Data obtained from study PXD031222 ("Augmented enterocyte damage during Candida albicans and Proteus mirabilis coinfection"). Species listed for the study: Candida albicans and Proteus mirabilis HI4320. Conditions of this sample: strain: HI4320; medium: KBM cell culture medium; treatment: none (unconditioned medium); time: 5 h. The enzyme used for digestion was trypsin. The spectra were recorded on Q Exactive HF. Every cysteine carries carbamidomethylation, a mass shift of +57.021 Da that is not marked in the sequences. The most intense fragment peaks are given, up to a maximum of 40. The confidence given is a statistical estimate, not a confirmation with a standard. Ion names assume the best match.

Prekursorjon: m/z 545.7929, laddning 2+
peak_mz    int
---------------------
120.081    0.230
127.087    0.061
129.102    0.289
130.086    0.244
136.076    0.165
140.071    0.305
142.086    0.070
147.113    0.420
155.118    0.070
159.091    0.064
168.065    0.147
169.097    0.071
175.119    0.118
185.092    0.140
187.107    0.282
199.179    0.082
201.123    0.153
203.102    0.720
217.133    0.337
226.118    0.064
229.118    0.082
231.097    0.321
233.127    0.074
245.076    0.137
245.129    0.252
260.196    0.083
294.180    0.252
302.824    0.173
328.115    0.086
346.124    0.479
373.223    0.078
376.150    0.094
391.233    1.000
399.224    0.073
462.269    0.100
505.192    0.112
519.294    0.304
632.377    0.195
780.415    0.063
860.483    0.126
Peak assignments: y1 (147.113); y2 (294.180); y3 (391.233); y4 (462.269); y5 (519.294); y6 (632.377); y8 (860.483); b2 (231.097); b3 (346.124); y1-H2O (129.102); y1-NH3 (130.086); y3-H2O (373.223); b3-H2O (328.115); a2 (203.102); int. AP (169.097); int. DL-CO (201.123); int. PF-CO (217.133); int. GAP (226.118); int. DL (229.118); int. ED (245.076); int. PF (245.129); int. DLLG (399.224); immonium F (120.081)
Sequence: TEDLLGAPFK
Assignment confidence: 99%
Formula: C50H79N11O16
Intensity explained: 74%
Bond coverage: 8 of 9
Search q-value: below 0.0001
Protein: Outer membrane lipoprotein RcsF (rcsF, B4F247)
Taxon: Proteus mirabilis
Measured neutral mass: 1089.571 Da
Order taken from the database: T1-E2